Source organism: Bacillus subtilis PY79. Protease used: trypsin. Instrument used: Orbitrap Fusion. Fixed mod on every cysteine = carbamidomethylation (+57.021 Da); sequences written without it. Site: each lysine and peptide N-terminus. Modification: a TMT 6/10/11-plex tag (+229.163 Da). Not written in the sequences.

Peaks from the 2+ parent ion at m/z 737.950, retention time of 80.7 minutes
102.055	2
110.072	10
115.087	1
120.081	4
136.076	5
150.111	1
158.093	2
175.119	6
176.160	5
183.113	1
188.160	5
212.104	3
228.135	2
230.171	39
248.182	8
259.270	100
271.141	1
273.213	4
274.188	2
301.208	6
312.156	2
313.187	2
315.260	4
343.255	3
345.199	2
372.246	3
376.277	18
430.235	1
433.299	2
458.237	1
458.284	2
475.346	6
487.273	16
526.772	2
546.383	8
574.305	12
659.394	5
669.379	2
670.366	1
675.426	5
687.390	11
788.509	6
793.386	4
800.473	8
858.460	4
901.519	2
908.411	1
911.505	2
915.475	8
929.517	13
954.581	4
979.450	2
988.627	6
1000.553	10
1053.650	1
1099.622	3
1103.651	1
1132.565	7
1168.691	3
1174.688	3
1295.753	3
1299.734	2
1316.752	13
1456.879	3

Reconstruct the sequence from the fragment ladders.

Neutral mass 1473.885 Da (precursor m/z 737.950, 2+).

y ladder, starting at 19.018 for water plus a proton, read from the C-terminus:
y1 376.277: +357.259 = K(+229.16)
y2 475.346: +99.069 = V
y3 546.383: +71.037 = A
y4 675.426: +129.043 = E
y5 788.509: +113.083 = L/I
y7 988.627: +200.118 = a gap consistent with L/I + S, or T + V
y8 1103.651: +115.024 = D
y9 1174.688: +71.037 = A
From the last y ion up to MH+: 300.20 = A with the terminal +229.16

Reading the b ions from the N-terminus, with a proton (1.007) as the start:
b1 301.208: +300.201 = A with the terminal +229.16
b2 372.246: +71.038 = A
b3 487.273: +115.027 = D
b4 574.305: +87.032 = S
b5 687.390: +113.085 = L/I
b6 800.473: +113.083 = L/I
b7 929.517: +129.044 = E
b8 1000.553: +71.036 = A
b9 1099.622: +99.069 = V
Final b -> MH+ less water: 357.26 = K(+229.16)

AADSILEAVK matches; calculated mass 1473.881 Da. The masses do not tell L from I, so that choice is not read from the ladders.

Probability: 99%
Ion assignments: 376.277 y1, 475.346 y2, 546.383 y3, 675.426 y4, 788.509 y5, 988.627 y7, 1103.651 y8, 1174.688 y9, 301.208 b1, 372.246 b2, 487.273 b3, 574.305 b4, 687.390 b5, 800.473 b6, 929.517 b7, 1000.553 b8, 1099.622 b9, 669.379 b5-H2O, 911.505 b7-H2O, 273.213 a1, 659.394 a5, 901.519 a7, 102.055 Imm-E, 230.171 tag ion